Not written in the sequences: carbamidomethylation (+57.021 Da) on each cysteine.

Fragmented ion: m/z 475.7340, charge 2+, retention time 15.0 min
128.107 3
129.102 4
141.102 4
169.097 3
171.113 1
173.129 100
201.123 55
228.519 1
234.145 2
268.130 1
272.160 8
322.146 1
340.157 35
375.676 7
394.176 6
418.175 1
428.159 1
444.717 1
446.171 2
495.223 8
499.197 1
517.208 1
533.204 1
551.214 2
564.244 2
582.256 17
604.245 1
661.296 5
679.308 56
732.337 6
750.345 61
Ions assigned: y2 234.145, y3 394.176, y4 495.223, y5 582.256, y6 679.308, y6++ 340.157, y7 750.345, y7++ 375.676, b2 201.123, b3 272.160, y1-H2O 129.102, y5-H2O 564.244, y6-H2O 661.296, y7-H2O 732.337, a2 173.129, internal AP-CO 141.102, internal AP 169.097, internal VA 171.113, internal PSTC 446.171, internal PSTCS 533.204
Best candidate: TVAPSTCSK (90%)
Modifications: only the fixed ones; Precursor mass error: -0.5 ppm; Matched intensity: 96%; Observed mass: 949.453 Da; Residues the ladder does not order: T1-V2, S8-K9

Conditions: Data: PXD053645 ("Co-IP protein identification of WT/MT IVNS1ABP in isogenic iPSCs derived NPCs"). organism=Homo sapiens. The digesting enzyme was trypsin. MS instrument: LTQ Orbitrap Elite | fragmentation: HCD.